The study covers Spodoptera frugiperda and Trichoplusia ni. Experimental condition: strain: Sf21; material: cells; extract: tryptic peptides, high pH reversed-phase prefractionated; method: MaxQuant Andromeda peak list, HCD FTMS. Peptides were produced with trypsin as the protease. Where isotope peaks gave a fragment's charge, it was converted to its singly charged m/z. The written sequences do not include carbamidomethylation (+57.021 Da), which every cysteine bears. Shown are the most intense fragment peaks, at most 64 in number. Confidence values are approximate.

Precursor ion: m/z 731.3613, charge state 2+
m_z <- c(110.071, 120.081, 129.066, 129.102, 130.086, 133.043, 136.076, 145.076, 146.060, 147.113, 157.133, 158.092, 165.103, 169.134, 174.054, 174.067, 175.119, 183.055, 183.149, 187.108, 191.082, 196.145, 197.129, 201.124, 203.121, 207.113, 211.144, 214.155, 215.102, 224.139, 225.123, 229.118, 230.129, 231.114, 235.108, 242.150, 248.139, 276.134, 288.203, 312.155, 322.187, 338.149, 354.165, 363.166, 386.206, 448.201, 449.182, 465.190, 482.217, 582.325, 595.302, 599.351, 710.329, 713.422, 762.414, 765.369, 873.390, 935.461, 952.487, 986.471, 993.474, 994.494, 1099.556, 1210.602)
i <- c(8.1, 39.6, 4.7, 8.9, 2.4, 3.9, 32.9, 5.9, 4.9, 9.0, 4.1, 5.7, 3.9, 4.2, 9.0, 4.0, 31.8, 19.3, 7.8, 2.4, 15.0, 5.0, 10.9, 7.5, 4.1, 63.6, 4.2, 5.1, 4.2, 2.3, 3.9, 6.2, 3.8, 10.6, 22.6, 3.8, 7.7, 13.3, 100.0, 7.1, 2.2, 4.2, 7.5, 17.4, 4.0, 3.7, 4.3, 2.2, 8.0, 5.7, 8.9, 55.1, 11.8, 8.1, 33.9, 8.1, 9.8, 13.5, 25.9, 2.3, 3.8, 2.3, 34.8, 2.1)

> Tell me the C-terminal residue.
R = arginine.

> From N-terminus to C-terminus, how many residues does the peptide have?
It has 11 residues.

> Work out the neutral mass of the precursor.
1460.708 Da; that is (m/z − 1.00728) times 2.

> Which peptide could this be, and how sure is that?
{"SFQFW(kyn)YPVDLR": "fairly confident"}

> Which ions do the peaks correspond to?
[(120.081, "immonium F"), (136.076, "immonium Y"), (158.092, "y1-17"), (169.134, "internal PV-28"), (175.119, "y1"), (187.108, "internal VD-28"), (197.129, "internal PV"), (201.124, "internal DL-28"), (207.113, "a2"), (215.102, "internal VD"), (229.118, "internal DL"), (235.108, "b2"), (248.139, "internal FQ-28"), (276.134, "internal FQ"), (288.203, "y2"), (312.155, "internal PVD"), (338.149, "internal FW(kyn)"), (363.166, "b3"), (386.206, "y3-17"), (582.325, "y5-17"), (599.351, "y5"), (762.414, "y6"), (935.461, "y7-17"), (952.487, "y7"), (1099.556, "y8")]

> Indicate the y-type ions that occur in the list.
y1, y2, y5, y6, y7 and y8.

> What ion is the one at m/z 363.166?
Ion b3 is the peak at m/z 363.166: the first 3 residues (SFQ), charge 1+.

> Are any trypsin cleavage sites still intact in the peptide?
Missed sites: 0.